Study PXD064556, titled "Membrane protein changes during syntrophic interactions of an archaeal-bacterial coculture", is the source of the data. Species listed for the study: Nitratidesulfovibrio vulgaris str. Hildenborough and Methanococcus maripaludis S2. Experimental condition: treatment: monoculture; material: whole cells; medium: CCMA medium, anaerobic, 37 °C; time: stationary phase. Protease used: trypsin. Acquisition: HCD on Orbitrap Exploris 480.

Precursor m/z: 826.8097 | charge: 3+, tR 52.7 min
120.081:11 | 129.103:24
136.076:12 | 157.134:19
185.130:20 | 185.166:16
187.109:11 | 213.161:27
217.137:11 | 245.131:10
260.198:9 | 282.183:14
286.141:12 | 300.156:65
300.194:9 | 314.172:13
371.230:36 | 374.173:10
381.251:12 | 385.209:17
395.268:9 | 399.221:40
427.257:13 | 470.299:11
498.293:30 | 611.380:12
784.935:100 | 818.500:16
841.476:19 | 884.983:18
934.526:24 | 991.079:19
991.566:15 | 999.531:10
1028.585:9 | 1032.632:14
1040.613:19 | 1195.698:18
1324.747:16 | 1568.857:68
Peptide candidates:
1. LADVVIVSLPFEYTISTIKELK (prob. 0.75)
2. LADVVIVSLPFEYTISTLKELK (prob. 0.25)
I/L variants: identical fragment masses.
Measured neutral mass: 2477.407 Da
Explained peaks, taking the likeliest candidate: y2 at 260.20 | y7 at 818.50 | y9 at 1032.63 | y10 at 1195.70 | y11 at 1324.75 | y13 at 1568.86 | y13++ at 784.94 | y14++ at 841.48 | y15++ at 884.98 | y16++ at 934.53 | y17++ at 991.08 | y18++ at 1040.61 | b2 at 185.13 | b3 at 300.16 | b4 at 399.22 | b5 at 498.29 | b6 at 611.38 | y1-H2O at 129.10 | y3-H2O at 371.23 | a2 at 157.13 | a5 at 470.30 | internal VI-CO at 185.17 | internal VS at 187.11 | internal VI at 213.16 | internal PF at 245.13 | internal IVS-H2O at 282.18 | internal ADV at 286.14 | internal IVS at 300.19 | internal DVV at 314.17 | internal PFE at 374.17 | internal ADVV at 385.21 | internal DVVI at 427.26 | imm(F) at 120.08 | imm(Y) at 136.08